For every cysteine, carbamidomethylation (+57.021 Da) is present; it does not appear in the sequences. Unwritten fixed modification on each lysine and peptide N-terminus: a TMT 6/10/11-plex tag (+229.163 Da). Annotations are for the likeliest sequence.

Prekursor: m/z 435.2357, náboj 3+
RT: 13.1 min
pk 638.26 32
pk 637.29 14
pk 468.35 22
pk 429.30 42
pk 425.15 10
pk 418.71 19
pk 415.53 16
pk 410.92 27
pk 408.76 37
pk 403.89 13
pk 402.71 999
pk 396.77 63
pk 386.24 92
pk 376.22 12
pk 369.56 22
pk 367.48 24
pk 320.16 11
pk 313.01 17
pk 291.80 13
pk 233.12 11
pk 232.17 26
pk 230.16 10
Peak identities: 468.35: b2, 402.71: parent-H3PO4+++, 429.30: parent-H2O+++
Best candidate: THVGS[Phospho]HK
Certainty: probable
Modified residues: phosphorylation on S5
Intensity explained: 69%
Cleavages seen: 1 of 6
Source protein: G-rich sequence factor 1 (Grsf1, Q8C5Q4)
Protein's organism: Mus musculus
Neutral mass: 1302.685 Da

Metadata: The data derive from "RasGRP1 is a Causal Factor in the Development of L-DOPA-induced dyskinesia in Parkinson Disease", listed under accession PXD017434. The biological material was derived from Mus musculus. Sample details: material: striatum; treatment: L-DOPA; extract: phosphopeptide enrichment (Fe-NTA). Digest: trypsin. Tandem mass spectra were obtained on Orbitrap Fusion by means of CID fragmentation. Low-resolution MS/MS; allow 0.5 m/z on fragment masses.